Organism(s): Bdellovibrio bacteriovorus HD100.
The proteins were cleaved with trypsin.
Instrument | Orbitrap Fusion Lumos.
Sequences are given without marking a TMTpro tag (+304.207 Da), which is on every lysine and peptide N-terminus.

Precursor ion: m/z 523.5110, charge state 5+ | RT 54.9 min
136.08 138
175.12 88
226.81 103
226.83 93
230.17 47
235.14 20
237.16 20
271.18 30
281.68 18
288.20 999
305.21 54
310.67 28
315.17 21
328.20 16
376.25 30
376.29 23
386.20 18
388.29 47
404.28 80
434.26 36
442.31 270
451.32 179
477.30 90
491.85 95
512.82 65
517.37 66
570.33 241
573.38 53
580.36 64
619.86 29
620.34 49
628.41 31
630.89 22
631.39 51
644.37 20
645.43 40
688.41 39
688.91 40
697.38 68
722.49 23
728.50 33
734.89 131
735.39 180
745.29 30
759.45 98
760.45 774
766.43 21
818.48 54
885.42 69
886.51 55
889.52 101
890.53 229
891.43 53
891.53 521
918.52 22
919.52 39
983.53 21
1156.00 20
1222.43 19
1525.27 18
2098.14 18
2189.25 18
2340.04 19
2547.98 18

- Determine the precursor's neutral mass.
  (m/z − 1.00728) × 5 = 2612.519 Da.

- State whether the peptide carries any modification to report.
  No, nothing to report.

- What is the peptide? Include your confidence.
  1. ESKADVDDYVKK	0.99

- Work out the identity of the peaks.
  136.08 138 imm(Y)
175.12 88 unassigned
226.81 103 unassigned
226.83 93 unassigned
230.17 47 unassigned
235.14 20 unassigned
237.16 20 unassigned
271.18 30 unassigned
281.68 18 unassigned
288.20 999 unassigned
305.21 54 tag ion
310.67 28 unassigned
315.17 21 unassigned
328.20 16 unassigned
376.25 30 unassigned
376.29 23 unassigned
386.20 18 unassigned
388.29 47 unassigned
404.28 80 unassigned
434.26 36 b1
442.31 270 y2++
451.32 179 y1
477.30 90 b3++
491.85 95 y3++
512.82 65 b4++
517.37 66 unassigned
570.33 241 b5++
573.38 53 y4++
580.36 64 unassigned
619.86 29 b6++
620.34 49 unassigned
628.41 31 unassigned
630.89 22 y5++
631.39 51 unassigned
644.37 20 unassigned
645.43 40 unassigned
688.41 39 y6++
688.91 40 y6++ isotope
697.38 68 unassigned
722.49 23 unassigned
728.50 33 unassigned
734.89 131 b8++
735.39 180 b8++ isotope
745.29 30 unassigned
759.45 98 unassigned
760.45 774 unassigned
766.43 21 unassigned
818.48 54 unassigned
885.42 69 unassigned
886.51 55 unassigned
889.52 101 unassigned
890.53 229 unassigned
891.43 53 unassigned
891.53 521 unassigned
918.52 22 unassigned
919.52 39 unassigned
983.53 21 unassigned
1156.00 20 unassigned
1222.43 19 unassigned
1525.27 18 unassigned
2098.14 18 unassigned
2189.25 18 unassigned
2340.04 19 unassigned
2547.98 18 unassigned